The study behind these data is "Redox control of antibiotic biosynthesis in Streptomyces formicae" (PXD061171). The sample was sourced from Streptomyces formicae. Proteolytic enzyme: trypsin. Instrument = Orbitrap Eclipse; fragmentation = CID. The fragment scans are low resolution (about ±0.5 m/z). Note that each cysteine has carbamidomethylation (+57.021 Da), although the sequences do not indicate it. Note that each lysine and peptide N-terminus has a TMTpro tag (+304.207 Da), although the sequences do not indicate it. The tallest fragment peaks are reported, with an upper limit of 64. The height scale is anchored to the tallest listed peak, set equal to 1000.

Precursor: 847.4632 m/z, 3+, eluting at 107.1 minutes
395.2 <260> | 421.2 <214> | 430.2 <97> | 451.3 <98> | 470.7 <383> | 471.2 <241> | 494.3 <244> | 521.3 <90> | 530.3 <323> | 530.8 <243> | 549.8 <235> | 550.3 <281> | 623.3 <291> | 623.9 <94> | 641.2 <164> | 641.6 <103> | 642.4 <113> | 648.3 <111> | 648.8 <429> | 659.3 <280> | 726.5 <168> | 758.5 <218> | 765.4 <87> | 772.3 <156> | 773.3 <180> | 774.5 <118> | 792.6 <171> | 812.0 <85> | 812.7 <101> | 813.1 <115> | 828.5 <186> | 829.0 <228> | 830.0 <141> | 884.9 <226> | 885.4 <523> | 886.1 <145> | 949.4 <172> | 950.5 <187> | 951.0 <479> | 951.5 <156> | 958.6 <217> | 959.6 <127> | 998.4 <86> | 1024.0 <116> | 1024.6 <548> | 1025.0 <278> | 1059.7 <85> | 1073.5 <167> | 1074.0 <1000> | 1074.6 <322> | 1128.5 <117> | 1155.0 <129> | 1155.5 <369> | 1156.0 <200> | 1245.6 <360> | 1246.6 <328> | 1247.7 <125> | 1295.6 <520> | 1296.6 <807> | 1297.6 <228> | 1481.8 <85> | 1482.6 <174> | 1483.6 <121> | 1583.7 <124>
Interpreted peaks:
- 395.2: y3
- 494.3: y4
- 641.2: y5
- 772.3: y6
- 885.4: y7
- 998.4: y8
- 1295.6: y11
- 648.8: y11^2+
- 1481.8: y13
- 659.3: b4
- 758.5: b5
- 958.6: b7
- 1059.7: b8
- 530.3: b8^2+
- 1245.6: b10
- 828.5: b14^2+
- 884.9: b15^2+
- 951.0: b16^2+
- 1024.6: b17^2+
- 1074.0: b18^2+
- 1155.5: b19^2+
- 623.3: b10^2+ or y5-H2O
- 959.6: b7 iso1
- 1246.6: b10 iso1
Suggested sequence: GTPVVTVTGEPAELLMFVYGR, probability 99%
Modifications: only the fixed ones | Calculated mass: 2539.3681 Da | Error: -0.1 ppm | Share of listed intensity explained: 51% | Backbone bonds with an ion: 12 of 20 | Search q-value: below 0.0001 | Protein: Uncharacterized protein (KY5_2021, A0A291Q5P7) | Residues: 165-185 | Organism: Streptomyces formicae